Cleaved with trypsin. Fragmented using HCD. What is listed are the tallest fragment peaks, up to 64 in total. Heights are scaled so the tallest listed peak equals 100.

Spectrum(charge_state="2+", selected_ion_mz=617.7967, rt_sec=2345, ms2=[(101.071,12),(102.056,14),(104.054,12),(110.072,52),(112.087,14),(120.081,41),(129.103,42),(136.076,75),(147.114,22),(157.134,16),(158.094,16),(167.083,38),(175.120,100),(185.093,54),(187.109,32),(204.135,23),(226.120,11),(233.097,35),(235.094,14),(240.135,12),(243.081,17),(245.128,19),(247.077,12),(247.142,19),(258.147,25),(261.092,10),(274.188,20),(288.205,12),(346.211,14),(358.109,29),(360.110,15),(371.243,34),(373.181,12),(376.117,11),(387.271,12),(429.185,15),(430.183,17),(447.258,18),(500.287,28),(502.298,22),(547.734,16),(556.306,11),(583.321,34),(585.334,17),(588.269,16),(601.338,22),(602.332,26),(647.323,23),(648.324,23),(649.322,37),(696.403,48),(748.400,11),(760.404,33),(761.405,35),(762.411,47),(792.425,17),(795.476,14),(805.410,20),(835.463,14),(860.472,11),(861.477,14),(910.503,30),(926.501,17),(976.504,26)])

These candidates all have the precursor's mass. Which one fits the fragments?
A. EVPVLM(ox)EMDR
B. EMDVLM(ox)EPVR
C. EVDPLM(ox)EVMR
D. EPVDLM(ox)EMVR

B, peptide EMDVLM(ox)EPVR. Count of matched b and y ions: 1 for A, 9 for B, 1 for C and 2 for D.

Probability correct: 0.99
Assigned peaks: 102.056 (a1), 104.054 (Imm-M), 112.087 (Imm-R-NH3), 158.094 (y1-NH3), 175.120 (y1), 233.097 (a2), 243.081 (b2-H2O), 261.092 (b2), 274.188 (y2), 358.109 (b3-H2O), 371.243 (y3), 376.117 (b3), 500.287 (y4), 583.321 (y5-CH4SO), 588.269 (b5), 647.323 (y5), 696.403 (y6-CH4SO), 760.404 (y6), 795.476 (y7-CH4SO), 910.503 (y8-CH4SO)